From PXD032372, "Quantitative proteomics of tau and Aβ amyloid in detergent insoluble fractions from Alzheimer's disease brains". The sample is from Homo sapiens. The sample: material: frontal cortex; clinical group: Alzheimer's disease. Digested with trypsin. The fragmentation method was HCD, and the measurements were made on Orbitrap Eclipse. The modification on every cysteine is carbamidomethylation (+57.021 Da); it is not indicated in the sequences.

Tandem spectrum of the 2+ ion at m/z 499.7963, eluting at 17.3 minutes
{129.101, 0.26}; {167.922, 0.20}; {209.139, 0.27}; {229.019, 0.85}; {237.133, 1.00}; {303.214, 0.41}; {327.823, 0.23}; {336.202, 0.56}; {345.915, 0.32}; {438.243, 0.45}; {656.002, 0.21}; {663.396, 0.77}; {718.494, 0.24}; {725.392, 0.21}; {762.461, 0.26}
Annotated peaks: 438.243: y4; 663.396: y6; 762.461: y7; 237.133: b2; 336.202: b3; 129.101: y1-H2O; 209.139: a2
Match: VHVPKPGHK
Probability: 80%
Competing matches: anything else - 20%